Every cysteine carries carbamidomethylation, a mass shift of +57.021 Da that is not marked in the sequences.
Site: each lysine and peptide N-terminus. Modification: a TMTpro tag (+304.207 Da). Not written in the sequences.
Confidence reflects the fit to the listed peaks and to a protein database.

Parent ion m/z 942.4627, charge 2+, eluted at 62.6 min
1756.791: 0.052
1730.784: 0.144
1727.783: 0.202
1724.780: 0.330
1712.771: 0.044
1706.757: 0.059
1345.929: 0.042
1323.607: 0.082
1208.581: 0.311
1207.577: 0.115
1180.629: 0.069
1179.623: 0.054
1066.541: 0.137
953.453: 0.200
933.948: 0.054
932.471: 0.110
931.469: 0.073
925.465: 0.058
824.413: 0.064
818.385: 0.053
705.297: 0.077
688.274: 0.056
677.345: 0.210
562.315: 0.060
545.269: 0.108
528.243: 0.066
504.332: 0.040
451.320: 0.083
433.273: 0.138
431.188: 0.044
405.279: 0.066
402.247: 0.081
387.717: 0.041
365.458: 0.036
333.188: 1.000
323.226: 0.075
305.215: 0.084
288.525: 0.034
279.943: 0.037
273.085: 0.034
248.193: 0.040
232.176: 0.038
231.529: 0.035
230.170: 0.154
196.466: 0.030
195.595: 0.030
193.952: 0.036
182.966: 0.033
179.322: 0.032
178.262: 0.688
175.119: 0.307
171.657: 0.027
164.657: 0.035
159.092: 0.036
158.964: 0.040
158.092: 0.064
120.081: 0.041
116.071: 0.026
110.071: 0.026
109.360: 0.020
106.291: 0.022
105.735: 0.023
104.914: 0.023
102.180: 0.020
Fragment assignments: 120.081 (imm. F), 158.092 (y1-NH3), 175.119 (y1), 305.215 (whole tag), 333.188 (y3), 405.279 (a1), 431.188 (y4-NH3), 433.273 (b1), 528.243 (y5-NH3), 545.269 (y5), 562.315 (b2), 677.345 (b3), 688.274 (y6-NH3), 705.297 (y6), 818.385 (y7), 824.413 (b4), 925.465 (a5), 931.469 (y8), 933.948 (prec-NH3^2), 953.453 (b5), 1066.541 (b6), 1179.623 (b7), 1180.629 (b7+i), 1207.577 (y10)
Best hit: QEDFELLCPDGTR (0.99)
PTMs: only the fixed ones; Elemental formula: C74[13C]7H127N19[15N]2O28S; Theoretical neutral mass: 1882.9056 Da; Error: +2.8 ppm; Bond coverage: 10 of 12; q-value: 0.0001; Neutral mass: 1882.911 Da; Order not fixed by the main ion series: P9-D10, G11-T12

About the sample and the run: The sample material stems from Mus musculus. The sample: material: heart. The proteins had been digested by trypsin. These are HCD spectra acquired on Orbitrap Fusion Lumos.